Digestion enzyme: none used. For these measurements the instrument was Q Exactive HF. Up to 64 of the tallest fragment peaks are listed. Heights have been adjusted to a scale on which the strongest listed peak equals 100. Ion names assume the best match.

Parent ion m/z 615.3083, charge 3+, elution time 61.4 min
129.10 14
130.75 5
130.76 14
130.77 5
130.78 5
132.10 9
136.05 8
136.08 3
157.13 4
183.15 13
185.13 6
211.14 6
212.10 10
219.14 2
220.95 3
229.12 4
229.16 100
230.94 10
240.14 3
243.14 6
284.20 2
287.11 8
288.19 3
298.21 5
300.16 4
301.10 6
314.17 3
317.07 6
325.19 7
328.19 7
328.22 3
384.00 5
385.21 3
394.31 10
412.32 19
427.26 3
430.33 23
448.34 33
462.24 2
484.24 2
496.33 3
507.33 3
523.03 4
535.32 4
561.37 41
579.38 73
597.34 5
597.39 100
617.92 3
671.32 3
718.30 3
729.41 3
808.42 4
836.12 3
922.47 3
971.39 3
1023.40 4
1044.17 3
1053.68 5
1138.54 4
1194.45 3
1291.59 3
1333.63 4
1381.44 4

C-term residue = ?
Leucine or isoleucine, i.e. L/I.

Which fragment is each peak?
132.10 (y1 +L); 229.16 (y2 +P); 211.14 (b2 +IP); 325.19 (b3 +N); 535.32 (b5 +PI); 808.42 (b8 +GSE); 922.47 (b9 +N); 1138.54 (b11 +SE); 1291.59 (y12-18); 183.15 (a2); 507.33 (a5); 484.24 (internal PIGSE)

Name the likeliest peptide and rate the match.
IPNPIGSENSEKTTM[Oxidation]PL (0.99)